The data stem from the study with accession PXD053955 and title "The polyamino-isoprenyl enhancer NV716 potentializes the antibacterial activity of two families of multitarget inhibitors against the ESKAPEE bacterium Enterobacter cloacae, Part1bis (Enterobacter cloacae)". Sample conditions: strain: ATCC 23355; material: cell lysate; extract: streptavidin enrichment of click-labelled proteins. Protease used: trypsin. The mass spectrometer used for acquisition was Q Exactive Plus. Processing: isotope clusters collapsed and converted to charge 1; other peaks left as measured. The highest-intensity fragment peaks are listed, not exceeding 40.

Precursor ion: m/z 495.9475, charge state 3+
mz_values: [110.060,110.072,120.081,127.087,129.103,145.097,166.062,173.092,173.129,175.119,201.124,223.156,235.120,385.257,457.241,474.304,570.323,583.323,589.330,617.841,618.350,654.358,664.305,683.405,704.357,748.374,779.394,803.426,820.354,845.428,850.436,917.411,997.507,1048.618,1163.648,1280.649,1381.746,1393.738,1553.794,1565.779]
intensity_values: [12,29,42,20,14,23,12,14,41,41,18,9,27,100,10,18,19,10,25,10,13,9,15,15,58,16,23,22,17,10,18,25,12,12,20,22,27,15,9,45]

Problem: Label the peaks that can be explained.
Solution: {"175.119": "y1 +R", "474.304": "y4 +SIV", "589.330": "y5 +D", "704.357": "y6 +D", "803.426": "y7 +V", "457.241": "b4", "570.323": "b5 +L", "683.405": "b6 +L"}

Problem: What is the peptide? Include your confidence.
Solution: DKNVLLVDDSIVR - 0.99

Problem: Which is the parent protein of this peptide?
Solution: Amidophosphoribosyltransferase (purF, A0A2T4XWX2), residues 360 to 372.

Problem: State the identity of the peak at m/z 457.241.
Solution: m/z 457.241 = b4; the first 4 residues (DKNV), charge 1+.

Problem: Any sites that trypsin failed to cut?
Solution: Cleavage was missed after K2, for a total of 1.

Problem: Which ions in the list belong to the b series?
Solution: b4, b5 and b6.